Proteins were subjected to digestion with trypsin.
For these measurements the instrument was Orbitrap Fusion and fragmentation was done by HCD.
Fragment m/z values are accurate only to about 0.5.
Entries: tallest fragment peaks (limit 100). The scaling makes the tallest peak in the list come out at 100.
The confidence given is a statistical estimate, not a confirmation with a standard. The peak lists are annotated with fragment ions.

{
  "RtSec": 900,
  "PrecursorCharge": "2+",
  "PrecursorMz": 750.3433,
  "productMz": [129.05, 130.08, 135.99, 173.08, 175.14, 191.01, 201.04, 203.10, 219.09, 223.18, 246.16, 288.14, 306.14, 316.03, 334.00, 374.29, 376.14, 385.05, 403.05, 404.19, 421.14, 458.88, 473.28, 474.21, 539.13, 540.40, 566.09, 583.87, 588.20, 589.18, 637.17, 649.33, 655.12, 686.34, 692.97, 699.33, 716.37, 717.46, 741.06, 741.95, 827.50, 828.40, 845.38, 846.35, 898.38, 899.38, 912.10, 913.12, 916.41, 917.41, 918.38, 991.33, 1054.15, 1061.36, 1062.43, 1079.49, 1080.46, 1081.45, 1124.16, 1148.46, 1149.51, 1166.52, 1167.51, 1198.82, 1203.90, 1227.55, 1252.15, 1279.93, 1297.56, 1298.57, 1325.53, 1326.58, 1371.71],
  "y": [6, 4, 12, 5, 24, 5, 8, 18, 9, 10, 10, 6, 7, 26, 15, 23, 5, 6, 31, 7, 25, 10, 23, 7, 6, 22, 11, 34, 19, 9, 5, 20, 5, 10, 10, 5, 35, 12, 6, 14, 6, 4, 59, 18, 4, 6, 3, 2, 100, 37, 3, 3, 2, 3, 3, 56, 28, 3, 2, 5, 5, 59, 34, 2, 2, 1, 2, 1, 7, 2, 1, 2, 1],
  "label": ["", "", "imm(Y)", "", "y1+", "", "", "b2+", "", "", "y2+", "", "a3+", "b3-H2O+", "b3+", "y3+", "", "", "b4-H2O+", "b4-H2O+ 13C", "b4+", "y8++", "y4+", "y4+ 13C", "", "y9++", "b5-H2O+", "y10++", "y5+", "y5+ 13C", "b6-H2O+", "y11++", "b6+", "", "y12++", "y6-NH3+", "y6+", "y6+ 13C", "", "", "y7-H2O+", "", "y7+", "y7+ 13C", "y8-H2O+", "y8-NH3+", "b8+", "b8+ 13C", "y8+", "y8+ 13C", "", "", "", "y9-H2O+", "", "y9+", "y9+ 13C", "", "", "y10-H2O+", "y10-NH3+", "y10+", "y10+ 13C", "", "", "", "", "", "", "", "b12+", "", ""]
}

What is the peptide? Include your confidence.
DSMSYAEQDVKAR - near certain